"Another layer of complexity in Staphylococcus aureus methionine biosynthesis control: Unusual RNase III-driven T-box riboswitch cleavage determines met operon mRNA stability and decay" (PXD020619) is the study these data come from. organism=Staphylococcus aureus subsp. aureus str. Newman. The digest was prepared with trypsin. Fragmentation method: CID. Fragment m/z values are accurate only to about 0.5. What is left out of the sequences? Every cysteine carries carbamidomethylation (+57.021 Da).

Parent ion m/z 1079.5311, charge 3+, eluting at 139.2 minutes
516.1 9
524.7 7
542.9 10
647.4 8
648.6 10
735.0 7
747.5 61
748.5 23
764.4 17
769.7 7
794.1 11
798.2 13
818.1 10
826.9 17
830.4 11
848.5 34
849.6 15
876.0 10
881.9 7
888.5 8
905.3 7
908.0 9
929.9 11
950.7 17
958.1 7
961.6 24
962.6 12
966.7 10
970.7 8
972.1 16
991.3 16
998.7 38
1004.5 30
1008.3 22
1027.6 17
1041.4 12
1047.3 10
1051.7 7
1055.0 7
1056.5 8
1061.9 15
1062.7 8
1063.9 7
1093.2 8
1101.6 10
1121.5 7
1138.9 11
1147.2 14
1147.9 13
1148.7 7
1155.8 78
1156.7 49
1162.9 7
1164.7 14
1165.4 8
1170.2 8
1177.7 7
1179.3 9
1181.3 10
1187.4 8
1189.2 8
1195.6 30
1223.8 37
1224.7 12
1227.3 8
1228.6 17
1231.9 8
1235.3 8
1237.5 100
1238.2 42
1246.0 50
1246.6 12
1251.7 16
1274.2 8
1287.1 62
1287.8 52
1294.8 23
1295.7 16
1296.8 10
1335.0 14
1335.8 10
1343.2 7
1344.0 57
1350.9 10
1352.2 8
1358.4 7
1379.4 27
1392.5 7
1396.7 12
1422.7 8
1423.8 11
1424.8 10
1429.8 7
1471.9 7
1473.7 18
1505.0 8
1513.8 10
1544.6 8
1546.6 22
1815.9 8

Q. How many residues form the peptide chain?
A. The peptide has 27 residues.

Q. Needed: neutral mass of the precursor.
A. 3235.571 Da, where the mass equals 3 times (m/z − 1.00728).

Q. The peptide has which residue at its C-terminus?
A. That is lysine (K).

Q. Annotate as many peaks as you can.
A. y6 747.5, y7 848.5, y8 961.6, y10 1223.8, y11 1294.8, y12 1422.7, y19++ 1155.8, y20++ 1237.5, y21++ 1287.1, y22++ 1343.2, b7 764.4, b11++ 648.6, b15++ 908.0, b19++ 1138.9, b21++ 1246.0, b10-H2O 1121.5, b17-H2O++ 998.7, y6 isotope 748.5, y7 isotope 849.6, y8 isotope 962.6, y10 isotope 1224.7

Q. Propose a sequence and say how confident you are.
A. EYSTAIVYPDRENIYQAFDLTPFENIK, 99%

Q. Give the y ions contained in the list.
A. y6, y7, y8, y10, y11, y12, y19, y20, y21 and y22.

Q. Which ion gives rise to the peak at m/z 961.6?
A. m/z 961.6 is labelled y8, which refers to the last 8 residues (LTPFENIK), charge 1+.

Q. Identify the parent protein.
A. Uracil-DNA glycosylase (ung, A6QEN4), residues 26 to 52.